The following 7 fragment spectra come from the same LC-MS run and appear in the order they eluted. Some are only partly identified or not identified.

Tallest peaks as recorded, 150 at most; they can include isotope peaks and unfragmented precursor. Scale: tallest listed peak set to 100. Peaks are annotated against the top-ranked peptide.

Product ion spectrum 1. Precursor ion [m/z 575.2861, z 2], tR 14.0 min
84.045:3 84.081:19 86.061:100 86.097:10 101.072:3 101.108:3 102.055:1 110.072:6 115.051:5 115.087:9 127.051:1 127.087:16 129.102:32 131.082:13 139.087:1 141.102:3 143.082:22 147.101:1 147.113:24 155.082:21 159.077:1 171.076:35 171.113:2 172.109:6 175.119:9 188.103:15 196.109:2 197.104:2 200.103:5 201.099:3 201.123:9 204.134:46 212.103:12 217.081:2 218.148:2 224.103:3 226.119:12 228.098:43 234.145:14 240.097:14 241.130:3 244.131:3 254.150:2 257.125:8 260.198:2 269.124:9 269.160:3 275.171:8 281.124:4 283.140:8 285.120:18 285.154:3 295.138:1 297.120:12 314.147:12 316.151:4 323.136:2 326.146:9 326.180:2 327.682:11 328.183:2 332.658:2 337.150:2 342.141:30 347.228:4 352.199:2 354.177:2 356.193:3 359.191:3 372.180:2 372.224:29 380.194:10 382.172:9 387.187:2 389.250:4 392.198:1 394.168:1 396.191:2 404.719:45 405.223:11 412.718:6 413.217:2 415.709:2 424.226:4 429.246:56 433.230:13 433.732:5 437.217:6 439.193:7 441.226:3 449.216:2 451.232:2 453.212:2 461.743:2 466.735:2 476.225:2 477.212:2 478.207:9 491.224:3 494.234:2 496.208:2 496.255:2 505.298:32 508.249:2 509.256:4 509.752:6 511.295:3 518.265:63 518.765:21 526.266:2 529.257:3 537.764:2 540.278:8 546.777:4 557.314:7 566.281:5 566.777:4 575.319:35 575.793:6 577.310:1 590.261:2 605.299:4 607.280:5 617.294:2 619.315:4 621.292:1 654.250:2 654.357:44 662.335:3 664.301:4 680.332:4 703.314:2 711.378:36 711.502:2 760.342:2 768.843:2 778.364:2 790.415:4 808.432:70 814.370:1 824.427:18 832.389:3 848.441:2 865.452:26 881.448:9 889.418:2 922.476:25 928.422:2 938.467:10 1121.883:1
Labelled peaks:
ion	m/z
y1	147.113
y2	204.134
y3	275.171
y4	372.224
y5	429.246
y7	654.357
y7^2	327.682
y8	711.378
y8^2	356.193
y9	808.432
y9^2	404.719
y10	865.452
y10^2	433.230
y11	922.476
y11^2	461.743
y12^2	518.265
y13^2	546.777
b2	115.051
b3	228.098
b4	285.120
b5	342.141
b6	439.193
y1-18	129.102
y6-17	540.278
y12-17^2	509.752
b7-18	478.207
b9-18	703.314
b10-18	760.342
b12-18	928.422
a3	200.103
a4	257.125
a5	314.147
p-18^2	566.281
GP-28 internal	127.087
GP(ox)-28 internal	143.082
GP internal	155.082
GP(ox) internal	171.076
GGP internal	212.103
PQ internal	226.119
GGPG internal	269.124
GPQ internal	283.140
QGPA internal	354.177
PGPQ internal	380.194
P(ox)GGPG internal	382.172
PGPQG internal	437.217
PQGPA internal	451.232
PQGPAG internal	508.249
Imm-Q-17	84.045
Imm-K-17	84.081
Imm-Q	101.072
Imm-K	101.108
y7^2+i	328.183
y9^2+i	405.223
y10^2+i	433.732
y12^2+i	518.765
p-18^2+i	566.777
ID: GGP(ox)GGPGPQGPAGK (70%)

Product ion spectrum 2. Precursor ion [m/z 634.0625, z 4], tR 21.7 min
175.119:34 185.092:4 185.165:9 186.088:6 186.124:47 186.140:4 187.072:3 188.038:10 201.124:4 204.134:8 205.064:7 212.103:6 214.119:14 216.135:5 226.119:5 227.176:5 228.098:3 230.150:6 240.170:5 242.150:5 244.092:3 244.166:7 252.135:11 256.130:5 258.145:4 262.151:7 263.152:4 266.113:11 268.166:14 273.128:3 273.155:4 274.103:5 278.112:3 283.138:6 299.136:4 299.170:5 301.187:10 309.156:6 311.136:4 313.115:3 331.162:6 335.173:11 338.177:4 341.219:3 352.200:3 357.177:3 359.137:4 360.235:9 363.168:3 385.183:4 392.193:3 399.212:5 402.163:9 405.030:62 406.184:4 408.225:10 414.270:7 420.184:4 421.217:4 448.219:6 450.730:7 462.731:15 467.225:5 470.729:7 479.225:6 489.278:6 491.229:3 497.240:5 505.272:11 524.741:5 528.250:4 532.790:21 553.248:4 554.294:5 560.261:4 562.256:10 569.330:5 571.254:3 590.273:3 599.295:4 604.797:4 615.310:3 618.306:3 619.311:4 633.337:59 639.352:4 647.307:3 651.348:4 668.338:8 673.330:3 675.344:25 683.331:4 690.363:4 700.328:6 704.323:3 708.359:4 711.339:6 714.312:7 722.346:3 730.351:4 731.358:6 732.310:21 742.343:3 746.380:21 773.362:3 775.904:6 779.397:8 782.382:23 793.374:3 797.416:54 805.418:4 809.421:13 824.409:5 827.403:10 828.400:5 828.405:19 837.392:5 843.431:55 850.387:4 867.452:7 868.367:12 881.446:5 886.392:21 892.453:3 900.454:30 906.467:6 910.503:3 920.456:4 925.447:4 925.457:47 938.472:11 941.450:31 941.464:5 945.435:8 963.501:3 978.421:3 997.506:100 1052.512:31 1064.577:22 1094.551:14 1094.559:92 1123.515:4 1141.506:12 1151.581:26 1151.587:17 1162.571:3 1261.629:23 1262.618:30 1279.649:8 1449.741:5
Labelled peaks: no assignments
ID: no reliable match

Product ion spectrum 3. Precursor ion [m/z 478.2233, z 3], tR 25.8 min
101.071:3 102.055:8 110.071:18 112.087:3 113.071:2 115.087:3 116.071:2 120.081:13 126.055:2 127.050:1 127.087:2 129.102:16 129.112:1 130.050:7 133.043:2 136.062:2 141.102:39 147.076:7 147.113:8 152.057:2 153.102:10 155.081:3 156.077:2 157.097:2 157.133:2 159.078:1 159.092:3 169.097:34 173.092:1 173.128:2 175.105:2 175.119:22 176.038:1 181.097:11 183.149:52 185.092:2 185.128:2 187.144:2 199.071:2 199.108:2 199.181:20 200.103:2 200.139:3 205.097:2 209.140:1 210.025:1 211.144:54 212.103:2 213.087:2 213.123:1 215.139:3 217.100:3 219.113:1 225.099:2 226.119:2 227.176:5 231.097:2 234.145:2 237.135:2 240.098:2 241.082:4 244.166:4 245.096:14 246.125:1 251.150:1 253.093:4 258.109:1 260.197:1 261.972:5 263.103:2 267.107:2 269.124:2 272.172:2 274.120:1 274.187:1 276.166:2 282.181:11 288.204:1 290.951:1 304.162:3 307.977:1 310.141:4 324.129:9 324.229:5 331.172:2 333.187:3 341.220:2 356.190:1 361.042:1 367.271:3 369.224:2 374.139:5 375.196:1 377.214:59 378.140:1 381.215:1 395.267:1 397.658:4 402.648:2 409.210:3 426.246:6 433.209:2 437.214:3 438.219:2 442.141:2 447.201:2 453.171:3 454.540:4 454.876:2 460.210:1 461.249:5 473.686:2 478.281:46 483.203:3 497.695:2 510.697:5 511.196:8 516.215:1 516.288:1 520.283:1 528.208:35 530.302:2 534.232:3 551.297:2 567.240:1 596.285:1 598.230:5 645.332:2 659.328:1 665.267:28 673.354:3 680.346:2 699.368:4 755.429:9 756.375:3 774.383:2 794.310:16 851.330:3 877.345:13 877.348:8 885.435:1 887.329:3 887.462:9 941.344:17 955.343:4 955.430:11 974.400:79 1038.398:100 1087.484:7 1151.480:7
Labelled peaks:
ion	m/z
y1	175.119
y2	276.166
y3	377.214
y4	528.208
y5	665.267
y6	794.310
y6^2	397.658
y7	941.344
y8	1038.398
y9	1151.480
b2	169.097
b3	282.181
b4	395.267
y5-18^2	324.129
y7-64	877.348
y8-64	974.400
y8-18^2	510.697
y9-64	1087.484
y9-18^2	567.240
a2	141.102
a4	367.271
PL-28 internal	183.149
LI-28 internal	199.181
PL internal	211.144
PM(ox)-28 internal	217.100
LI internal	227.176
PM(ox) internal	245.096
EH internal	267.107
PLI internal	324.229
PM(ox)E internal	374.139
PM(ox)EH internal	511.196
Imm-E	102.055
Imm-H	110.071
Imm-R-17	112.087
Imm-R	129.112
ID: APLIPM(ox)EHC(triox)TTR (90%)
Molecular formula: C58H97N17O21S2 | Monoisotopic mass: 1431.6486 Da | Share of listed intensity explained: 64% | Order not fixed by the main ion series: A1-P2

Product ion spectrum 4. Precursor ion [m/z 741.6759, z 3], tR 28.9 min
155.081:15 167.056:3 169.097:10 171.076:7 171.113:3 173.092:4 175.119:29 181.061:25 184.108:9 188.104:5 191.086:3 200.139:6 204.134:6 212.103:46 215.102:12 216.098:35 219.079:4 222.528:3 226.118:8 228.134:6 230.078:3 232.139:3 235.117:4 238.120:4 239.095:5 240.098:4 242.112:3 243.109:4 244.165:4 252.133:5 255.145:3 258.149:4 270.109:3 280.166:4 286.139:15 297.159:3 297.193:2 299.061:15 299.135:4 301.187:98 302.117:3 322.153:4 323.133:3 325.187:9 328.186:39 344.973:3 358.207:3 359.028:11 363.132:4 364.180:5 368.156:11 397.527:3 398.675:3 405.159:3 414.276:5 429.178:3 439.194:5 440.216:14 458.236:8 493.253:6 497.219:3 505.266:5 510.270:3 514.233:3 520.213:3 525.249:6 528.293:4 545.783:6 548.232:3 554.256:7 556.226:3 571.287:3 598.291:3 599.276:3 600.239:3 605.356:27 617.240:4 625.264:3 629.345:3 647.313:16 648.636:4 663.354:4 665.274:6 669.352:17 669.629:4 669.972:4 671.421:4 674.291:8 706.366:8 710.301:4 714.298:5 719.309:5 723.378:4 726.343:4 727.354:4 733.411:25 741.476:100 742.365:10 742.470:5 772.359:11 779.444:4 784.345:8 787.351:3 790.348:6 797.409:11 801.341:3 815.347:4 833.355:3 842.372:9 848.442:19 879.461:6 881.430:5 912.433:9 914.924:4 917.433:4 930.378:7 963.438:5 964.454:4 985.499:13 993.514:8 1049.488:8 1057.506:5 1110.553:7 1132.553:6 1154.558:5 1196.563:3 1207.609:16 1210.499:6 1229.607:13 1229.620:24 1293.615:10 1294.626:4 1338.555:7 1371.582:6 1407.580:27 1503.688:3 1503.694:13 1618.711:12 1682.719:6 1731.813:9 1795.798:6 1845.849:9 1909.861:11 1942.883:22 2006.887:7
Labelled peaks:
ion	m/z
y1	175.119
y2	322.153
y5	669.352
y6	797.409
y7	912.433
y8	1049.488
y8^2	525.249
y9	1196.563
y10	1293.615
y10^2	647.313
y12^2	784.345
y13	1682.719
y14	1795.798
y15	1909.861
y16	2006.887
b2	216.098
y6-64	733.411
y7-64	848.442
y8-64	985.499
y8-64^2	493.253
y10-64	1229.620
y12-64	1503.688
y13-64	1618.711
y13-17^2	833.355
y15-64	1845.849
b12-18	1407.580
a2	188.104
PNL internal	325.187
C(cam)PF internal	405.159
PNLD internal	440.216
PNLDN internal	554.256
y10+i	1294.626
ID: SQPNLDNC(cam)PFHDQPHLM(ox)R selected as M+1 (85%)
Molecular formula: C93H140N30O30S2 | Monoisotopic mass: 2220.9793 Da | Share of listed intensity explained: 28% | Order not fixed by the main ion series: S1-Q2, N7-C8, P14-L16

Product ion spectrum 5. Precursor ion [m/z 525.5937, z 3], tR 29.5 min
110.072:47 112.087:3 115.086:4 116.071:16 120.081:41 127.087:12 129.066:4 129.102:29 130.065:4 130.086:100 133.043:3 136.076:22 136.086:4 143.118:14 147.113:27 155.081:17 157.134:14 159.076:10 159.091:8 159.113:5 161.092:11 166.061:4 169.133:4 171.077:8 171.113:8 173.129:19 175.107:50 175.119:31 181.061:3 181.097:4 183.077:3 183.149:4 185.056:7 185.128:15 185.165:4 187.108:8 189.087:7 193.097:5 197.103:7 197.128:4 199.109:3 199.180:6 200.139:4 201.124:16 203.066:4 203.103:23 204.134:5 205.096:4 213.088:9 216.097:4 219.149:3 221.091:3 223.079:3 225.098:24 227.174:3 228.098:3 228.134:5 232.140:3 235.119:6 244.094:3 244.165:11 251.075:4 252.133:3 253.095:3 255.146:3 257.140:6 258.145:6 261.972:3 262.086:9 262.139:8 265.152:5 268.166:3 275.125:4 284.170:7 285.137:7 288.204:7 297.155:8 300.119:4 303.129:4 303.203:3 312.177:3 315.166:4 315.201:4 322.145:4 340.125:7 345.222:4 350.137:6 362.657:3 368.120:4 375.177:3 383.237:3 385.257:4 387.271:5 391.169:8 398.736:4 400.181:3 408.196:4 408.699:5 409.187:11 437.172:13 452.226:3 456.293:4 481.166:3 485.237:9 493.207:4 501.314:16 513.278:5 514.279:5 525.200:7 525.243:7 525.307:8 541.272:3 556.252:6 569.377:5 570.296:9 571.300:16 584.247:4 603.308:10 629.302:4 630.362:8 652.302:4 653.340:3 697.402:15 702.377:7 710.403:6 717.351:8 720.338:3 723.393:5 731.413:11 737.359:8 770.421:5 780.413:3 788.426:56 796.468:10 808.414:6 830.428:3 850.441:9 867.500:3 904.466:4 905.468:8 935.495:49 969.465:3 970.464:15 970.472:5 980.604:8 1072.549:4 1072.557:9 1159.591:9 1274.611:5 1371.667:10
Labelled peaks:
ion	m/z
y1	175.119
y2	288.204
y3	387.271
y4	501.314
y5	630.362
y6	731.413
y7	788.426
y8	935.495
y9	1072.557
y10	1159.591
y11	1274.611
y12	1371.667
b2	203.103
y7-18	770.421
y11-17^2	629.302
a2	175.107
PDS internal	300.119
DSH internal	340.125
PDSHF internal	584.247
Imm-H	110.072
Imm-R-17	112.087
Imm-F	120.081
ID: TTPDSHFGTENVLR selected as M+1 (99%)
Molecular formula: C67H104N20O24 | Monoisotopic mass: 1572.7532 Da | Share of listed intensity explained: 29% | Order not fixed by the main ion series: none

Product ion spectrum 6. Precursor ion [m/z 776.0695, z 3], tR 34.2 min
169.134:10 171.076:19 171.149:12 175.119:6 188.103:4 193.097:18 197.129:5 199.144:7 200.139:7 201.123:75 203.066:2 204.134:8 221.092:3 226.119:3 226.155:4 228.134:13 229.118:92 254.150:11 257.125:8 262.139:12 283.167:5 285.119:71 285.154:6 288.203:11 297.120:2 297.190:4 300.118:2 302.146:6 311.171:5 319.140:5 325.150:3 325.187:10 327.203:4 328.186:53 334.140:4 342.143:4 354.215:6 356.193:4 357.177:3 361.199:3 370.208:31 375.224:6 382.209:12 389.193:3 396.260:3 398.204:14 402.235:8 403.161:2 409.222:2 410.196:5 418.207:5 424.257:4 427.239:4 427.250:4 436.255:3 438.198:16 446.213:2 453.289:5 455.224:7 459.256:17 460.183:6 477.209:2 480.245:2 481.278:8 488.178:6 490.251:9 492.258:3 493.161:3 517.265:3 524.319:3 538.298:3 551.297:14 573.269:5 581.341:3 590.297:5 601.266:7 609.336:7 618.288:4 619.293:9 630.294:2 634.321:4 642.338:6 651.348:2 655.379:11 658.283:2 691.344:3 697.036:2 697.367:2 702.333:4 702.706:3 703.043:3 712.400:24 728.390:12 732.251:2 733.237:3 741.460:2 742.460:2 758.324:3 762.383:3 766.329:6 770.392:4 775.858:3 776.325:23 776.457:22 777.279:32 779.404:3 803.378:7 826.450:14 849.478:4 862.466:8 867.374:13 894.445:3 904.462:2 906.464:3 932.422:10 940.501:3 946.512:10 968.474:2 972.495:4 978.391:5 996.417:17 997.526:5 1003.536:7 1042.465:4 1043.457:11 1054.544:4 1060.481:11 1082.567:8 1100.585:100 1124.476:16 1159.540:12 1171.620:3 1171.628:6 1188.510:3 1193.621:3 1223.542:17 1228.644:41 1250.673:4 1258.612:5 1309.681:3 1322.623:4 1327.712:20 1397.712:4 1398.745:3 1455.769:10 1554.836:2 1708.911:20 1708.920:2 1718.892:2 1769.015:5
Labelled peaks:
ion	m/z
y2	204.134
y4	402.235
y5	459.256
y7	655.379
y8	712.400
y10	946.512
y11	1003.536
y12	1100.585
y13	1171.628
y14	1228.644
y15	1327.712
y16	1398.745
y17	1455.769
y17^2	728.390
y18	1554.836
y19^2	826.450
y20	1708.911
y24^3	702.706
b2	221.092
b3	334.140
b6	618.288
y12-18	1082.567
b5-17	488.178
b6-17	601.266
b7-17	658.283
a2	193.097
a6	590.297
p-17^3	770.392
GAP internal	226.119
VGA internal	228.134
GPV internal	254.150
P(ox)GN internal	285.119
GNI internal	285.154
GPVG internal	311.171
PVGA internal	325.187
VGAV internal	327.203
NIGP internal	382.209
PGPH internal	389.193
P(ox)GNI internal	398.204
PVGAV internal	424.257
PGPHG internal	446.213
P(ox)GNIG internal	455.224
PVGAVG internal	481.278
y24^3+i	703.043
ID: GYP(ox)GNIGPVGAVGAPGPHGPVGPTGK (70%)

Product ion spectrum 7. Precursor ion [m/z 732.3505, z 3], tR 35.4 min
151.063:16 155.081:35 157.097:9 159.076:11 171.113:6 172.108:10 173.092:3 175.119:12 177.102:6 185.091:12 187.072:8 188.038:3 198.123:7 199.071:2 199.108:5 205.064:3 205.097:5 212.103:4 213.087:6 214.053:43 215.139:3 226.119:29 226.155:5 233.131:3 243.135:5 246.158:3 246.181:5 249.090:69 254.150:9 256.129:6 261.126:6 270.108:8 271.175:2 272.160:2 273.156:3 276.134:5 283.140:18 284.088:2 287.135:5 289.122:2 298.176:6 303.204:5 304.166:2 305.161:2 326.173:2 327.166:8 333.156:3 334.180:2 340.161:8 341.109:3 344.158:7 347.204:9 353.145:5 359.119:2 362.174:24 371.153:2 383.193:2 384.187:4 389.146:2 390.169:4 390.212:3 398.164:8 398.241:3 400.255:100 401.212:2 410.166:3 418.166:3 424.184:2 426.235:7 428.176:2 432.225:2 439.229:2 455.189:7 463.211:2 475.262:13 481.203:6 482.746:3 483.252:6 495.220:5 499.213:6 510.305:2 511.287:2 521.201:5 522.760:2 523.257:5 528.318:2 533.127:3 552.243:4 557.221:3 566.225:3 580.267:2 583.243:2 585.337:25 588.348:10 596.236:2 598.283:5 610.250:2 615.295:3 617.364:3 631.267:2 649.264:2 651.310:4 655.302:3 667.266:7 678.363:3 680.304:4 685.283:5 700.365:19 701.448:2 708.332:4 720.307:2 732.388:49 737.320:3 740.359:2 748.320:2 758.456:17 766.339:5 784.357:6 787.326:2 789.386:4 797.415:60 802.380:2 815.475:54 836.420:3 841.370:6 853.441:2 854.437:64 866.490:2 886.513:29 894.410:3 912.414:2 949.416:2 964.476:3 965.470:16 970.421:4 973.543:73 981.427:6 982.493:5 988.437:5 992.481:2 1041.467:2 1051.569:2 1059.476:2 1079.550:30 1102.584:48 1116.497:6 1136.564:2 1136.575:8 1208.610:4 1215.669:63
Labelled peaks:
ion	m/z
y2	246.181
y3	303.204
y4	400.255
y5	528.318
y6	585.337
y7	700.365
y8	797.415
y9	854.437
y10	982.493
y11	1079.550
y12	1136.575
b2	187.072
b4	359.119
b6	557.221
b8	685.283
b9	784.357
b10	841.370
b11	988.437
b12	1059.476
b13	1116.497
y5-17	511.287
y9-18	836.420
y10-18	964.476
y10-17	965.470
y10-18^2	482.746
b3-18	284.088
b4-18	341.109
b7-18	596.236
b8-18	667.266
b9-18	766.339
b11-18	970.421
b12-18	1041.467
a2	159.076
AGP internal	226.119
PGV internal	254.150
GPT internal	256.129
N(deam)GP internal	270.108
GFA internal	276.134
GPQ internal	283.140
VGF internal	304.166
PTGA internal	327.166
GFAG internal	333.156
GPQG internal	340.161
QGPD internal	398.164
PTGAV internal	426.235
PQGPD internal	495.220
PQGPDG internal	552.243
ID: GEN(deam)GPTGAVGFAGPQGPDGQPGVK (90%)
Molecular formula: C94H143N27O34 | Monoisotopic mass: 2194.0291 Da | Share of listed intensity explained: 38% | Order not fixed by the main ion series: G1-E2, N3-G4, P5-T6, G7-A8, V23-K24

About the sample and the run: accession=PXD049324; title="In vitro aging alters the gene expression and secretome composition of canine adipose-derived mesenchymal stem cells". Organism(s): Canis lupus familiaris. The study asks how in vitro aging (serial passaging) of canine adipose-derived mesenchymal stem cells changes their gene expression and secretome. Conditioned serum-free medium was collected from cells of six donors at passages 3 and 6 and analysed by LC-MS/MS proteomics. The sample: strain: adipose-derived mesenchymal stem cells; material: secretome (conditioned culture medium); health: healthy donor; medium: serum-free DMEM low glucose, 48 h; extract: TCA/deoxycholate protein precipitation, trypsin digest. Protein digestion was performed with trypsin. Measured on Q Exactive Plus.